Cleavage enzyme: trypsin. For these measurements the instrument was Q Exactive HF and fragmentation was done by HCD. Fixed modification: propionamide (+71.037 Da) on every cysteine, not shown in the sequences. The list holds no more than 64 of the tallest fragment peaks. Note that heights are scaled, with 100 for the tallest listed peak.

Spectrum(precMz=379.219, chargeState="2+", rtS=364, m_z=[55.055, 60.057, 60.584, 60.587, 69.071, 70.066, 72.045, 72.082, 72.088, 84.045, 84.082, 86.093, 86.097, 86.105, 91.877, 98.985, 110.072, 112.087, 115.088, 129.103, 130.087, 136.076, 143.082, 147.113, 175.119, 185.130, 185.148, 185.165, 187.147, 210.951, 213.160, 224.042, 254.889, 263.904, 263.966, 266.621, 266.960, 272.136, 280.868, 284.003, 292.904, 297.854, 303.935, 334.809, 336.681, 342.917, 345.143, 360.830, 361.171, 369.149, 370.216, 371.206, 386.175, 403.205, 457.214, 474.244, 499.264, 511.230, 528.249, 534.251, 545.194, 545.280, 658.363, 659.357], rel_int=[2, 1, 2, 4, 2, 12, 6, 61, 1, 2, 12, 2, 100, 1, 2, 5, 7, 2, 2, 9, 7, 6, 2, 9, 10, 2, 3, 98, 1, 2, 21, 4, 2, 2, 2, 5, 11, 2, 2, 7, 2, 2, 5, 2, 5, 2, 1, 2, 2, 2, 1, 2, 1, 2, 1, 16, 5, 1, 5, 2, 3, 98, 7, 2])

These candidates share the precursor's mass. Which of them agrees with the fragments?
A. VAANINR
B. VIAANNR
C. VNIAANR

B, namely VIAANNR. Compare the matched b and y ions: 2 for A, 6 for B and 2 for C.

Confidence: 0.99
Matched peaks:
mz,ion
86.097,imm L/I
545.280,y5
185.165,a2
72.082,imm V
213.160,b2
474.244,y4
175.119,y1
658.363,y6
528.249,y5-NH3
403.205,y3
112.087,imm R-NH3
115.088,int(AA-CO)
143.082,int(AA)
185.130,int(IA)
272.136,y2-NH3
370.216,parent-H2O++
386.175,y3-NH3
457.214,y4-NH3